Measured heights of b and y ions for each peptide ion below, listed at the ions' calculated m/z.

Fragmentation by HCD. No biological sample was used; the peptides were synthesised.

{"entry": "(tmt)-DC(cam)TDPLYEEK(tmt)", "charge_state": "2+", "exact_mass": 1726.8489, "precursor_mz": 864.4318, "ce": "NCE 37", "m_z": [345.197, 376.276, 505.228, 505.318, 606.275, 634.361, 721.302, 797.424, 818.355, 910.508, 931.439, 1007.561, 1094.503, 1122.588, 1223.545, 1352.588, 1383.666], "intensity": [20, 23, 10, 18, 8, 14, 100, 16, 5, 4, 12, 54, 6, 3, 6, 3, 3], "annotation": ["b1", "y1", "b2", "y2", "b3", "y3", "b4", "y4", "b5", "y5", "b6", "y6", "b7", "y7", "b8", "b9", "y9"]}

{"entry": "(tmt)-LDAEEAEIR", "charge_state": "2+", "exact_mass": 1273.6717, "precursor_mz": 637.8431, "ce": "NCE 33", "m_z": [175.119, 288.203, 343.254, 417.246, 458.281, 488.283, 529.318, 617.325, 658.361, 746.368, 787.404, 817.405, 858.441, 932.432, 987.483, 1100.567], "intensity": [44, 100, 15, 1, 39, 25, 9, 16, 24, 2, 37, 43, 37, 23, 95, 13], "annotation": ["y1", "y2", "b1", "y3", "b2", "y4", "b3", "y5", "b4", "y6", "b5", "y7", "b6", "y8", "b7", "b8"]}

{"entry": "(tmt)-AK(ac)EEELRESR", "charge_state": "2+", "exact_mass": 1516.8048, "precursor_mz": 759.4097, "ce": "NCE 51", "m_z": [175.119, 262.151, 301.207, 391.194, 471.313, 486.266, 600.355, 660.379, 729.398, 858.441, 971.525], "intensity": [88, 89, 90, 28, 100, 9, 88, 5, 68, 46, 6], "annotation": ["y1", "y2", "b1", "y3", "b2", "b6²⁺", "b3", "y5", "b4", "b5", "b6"]}

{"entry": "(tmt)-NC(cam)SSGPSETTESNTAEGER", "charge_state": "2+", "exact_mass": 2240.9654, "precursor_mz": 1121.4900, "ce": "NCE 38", "m_z": [175.119, 344.213, 361.183, 490.226, 504.244, 561.263, 591.276, 662.310, 678.308, 735.329, 776.353, 832.382, 863.385, 919.414, 992.428, 1048.457, 1093.476, 1149.504, 1194.523, 1250.552, 1323.566, 1379.595, 1507.651, 1564.672, 1651.704, 1738.736], "intensity": [68, 65, 100, 16, 53, 25, 44, 19, 61, 65, 12, 9, 53, 22, 9, 36, 16, 17, 31, 12, 11, 17, 18, 11, 9, 9], "annotation": ["y1", "b1", "y3", "y4", "b2", "y5", "b3", "y6", "b4", "b5", "y7", "b6", "y8", "b7", "y9", "b8", "y10", "b9", "y11", "b10", "y12", "b11", "y14", "y15", "y16", "y17"]}

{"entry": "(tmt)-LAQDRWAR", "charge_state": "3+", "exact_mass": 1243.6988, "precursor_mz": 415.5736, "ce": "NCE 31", "m_z": [175.119, 216.621, 246.156, 294.672, 343.254, 352.185, 407.243, 414.291, 432.235, 451.733, 500.282, 535.801, 542.350, 588.336, 657.377], "intensity": [67, 2, 31, 100, 41, 4, 46, 55, 61, 22, 18, 43, 20, 6, 47], "annotation": ["y1", "y3²⁺", "y2", "y4²⁺", "b1", "y5²⁺", "b5²⁺", "b2", "y3", "y7²⁺", "b6²⁺", "b7²⁺", "b3", "y4", "b4"]}